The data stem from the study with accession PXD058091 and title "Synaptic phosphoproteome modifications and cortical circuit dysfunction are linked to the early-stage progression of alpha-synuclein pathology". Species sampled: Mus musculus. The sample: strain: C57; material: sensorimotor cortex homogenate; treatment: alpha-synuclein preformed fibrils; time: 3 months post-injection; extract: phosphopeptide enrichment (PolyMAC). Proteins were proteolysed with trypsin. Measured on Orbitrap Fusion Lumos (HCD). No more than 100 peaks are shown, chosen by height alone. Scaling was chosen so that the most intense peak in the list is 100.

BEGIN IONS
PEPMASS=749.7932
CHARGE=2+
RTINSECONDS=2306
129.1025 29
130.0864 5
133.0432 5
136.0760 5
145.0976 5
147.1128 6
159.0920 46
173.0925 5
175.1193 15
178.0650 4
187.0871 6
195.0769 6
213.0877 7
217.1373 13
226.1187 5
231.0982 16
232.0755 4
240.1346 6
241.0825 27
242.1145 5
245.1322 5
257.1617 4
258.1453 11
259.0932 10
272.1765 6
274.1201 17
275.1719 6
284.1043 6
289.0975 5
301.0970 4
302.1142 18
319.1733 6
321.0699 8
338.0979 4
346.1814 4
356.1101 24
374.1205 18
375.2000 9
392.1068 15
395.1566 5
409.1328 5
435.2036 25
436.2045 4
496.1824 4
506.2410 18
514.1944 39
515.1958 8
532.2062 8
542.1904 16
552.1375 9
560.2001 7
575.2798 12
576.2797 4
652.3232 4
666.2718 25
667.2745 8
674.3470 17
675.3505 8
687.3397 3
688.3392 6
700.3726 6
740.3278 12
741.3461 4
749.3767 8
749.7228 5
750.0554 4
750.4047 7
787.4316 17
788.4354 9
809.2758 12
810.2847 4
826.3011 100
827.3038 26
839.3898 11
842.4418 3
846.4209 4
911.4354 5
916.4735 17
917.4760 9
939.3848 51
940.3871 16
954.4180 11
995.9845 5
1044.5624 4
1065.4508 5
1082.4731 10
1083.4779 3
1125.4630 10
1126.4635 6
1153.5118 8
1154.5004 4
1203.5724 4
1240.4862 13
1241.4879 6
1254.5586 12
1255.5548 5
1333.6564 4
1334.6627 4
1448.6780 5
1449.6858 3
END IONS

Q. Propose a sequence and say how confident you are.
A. EEDWIC(+57.02)C(+57.02)AC(+57.02)QK
Reliability: 99%
Could also be: none in contention

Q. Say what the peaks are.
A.
ion	m/z
y1-H2O	129.1025
y1-NH3	130.0864
immonium C(cam)	133.0432
y1	147.1128
immonium W	159.0920
a2	231.0982
int C(+57.02)A	232.0755
b2-H2O	241.0825
y2-H2O	257.1617
y2-NH3	258.1453
b2	259.0932
int IC(+57.02)	274.1201
y2	275.1719
int C(+57.02)Q	289.0975
int DW	302.1142
int C(+57.02)C(+57.02)	321.0699
b3-H2O	356.1101
b3	374.1205
int C(+57.02)C(+57.02)A	392.1068
y3	435.2036
y3 iso1	436.2045
y4	506.2410
a4	532.2062
b4-H2O	542.1904
int C(+57.02)C(+57.02)AC(+57.02)	552.1375
b4	560.2001
y5	666.2718
y5 iso1	667.2745
y6-NH3	809.2758
y6-NH3 iso1	810.2847
y6	826.3011
y6 iso1	827.3038
y7	939.3848
y7 iso1	940.3871
y8	1125.4630
y8 iso1	1126.4635
y9	1240.4862
y9 iso1	1241.4879
Looks chimeric with: MLTAQDVSYDEAR (2+, m/z 749.85): y1 175.1193, b2 245.1322, b3 346.1814, y3 375.2000, y6 740.3278, y7 839.3898, y8 954.4180, y9 1082.4731, y10 1153.5118, y11 1254.5586